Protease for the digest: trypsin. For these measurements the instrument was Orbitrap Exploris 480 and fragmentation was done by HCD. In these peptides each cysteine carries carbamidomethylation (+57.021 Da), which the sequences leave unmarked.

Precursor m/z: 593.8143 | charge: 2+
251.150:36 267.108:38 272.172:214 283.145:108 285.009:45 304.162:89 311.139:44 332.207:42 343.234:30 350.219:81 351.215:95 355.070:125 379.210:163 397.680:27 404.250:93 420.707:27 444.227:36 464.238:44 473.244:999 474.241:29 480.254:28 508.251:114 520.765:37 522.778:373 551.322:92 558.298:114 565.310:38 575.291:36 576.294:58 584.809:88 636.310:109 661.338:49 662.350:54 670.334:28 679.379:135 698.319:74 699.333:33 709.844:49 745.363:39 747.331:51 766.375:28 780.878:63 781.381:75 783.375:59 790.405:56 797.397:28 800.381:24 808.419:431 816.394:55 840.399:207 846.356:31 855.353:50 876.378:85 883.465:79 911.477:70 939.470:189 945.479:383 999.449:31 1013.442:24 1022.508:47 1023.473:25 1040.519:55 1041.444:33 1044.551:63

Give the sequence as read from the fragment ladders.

The uncharged mass of the precursor at m/z 593.8143 (2+) is 1185.614 Da.

y-ion ladder, read starting at the C-terminus, from H2O plus a proton (19.018):
y 404.250: +385.232 = an unread stretch
y 551.322: +147.072 = F
y 679.379: +128.057 = Q
y 808.419: +129.040 = E
y 945.479: +137.060 = H
y 1044.551: +99.072 = V
The whole peptide (MH+) lies 142.07 above the last y ion, matching a mass that would fit A + A

In the b series, reading runs from the N-terminus and begins at a proton (1.007):
b 379.210: +378.203 = an unread stretch
b 508.251: +129.041 = E
b 636.310: +128.059 = Q
b 783.375: +147.065 = F
b 840.399: +57.024 = G
b 939.470: +99.071 = V
b 1040.519: +101.049 = T
Difference between MH+ less water and the last b ion: 128.09 = K

So far the sequence reads [142.07 Da]VHEQFGVTK, with masses in place of the unread parts.

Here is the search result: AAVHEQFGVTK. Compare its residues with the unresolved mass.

Gap 142.07 -> AA (142.074)
Peptide mass: 1185.614 Da (calculated).

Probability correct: 0.99
Fragment ions: y4 at 404.25 | y5 at 551.32 | y6 at 679.38 | y7 at 808.42 | y8 at 945.48 | y8²⁺ at 473.24 | y9 at 1044.55 | y9²⁺ at 522.78 | y10²⁺ at 558.30 | b4 at 379.21 | b5 at 508.25 | b6 at 636.31 | b7 at 783.38 | b8 at 840.40 | b8²⁺ at 420.71 | b9 at 939.47 | b10 at 1040.52 | b10²⁺ at 520.77 | y6-NH3 at 662.35 | y7-H2O at 790.41 | y8-H2O²⁺ at 464.24 | b10-H2O at 1022.51 | a4 at 351.22 | a5 at 480.25 | a9 at 911.48 | prec-H2O²⁺ at 584.81 | internal-HE at 267.11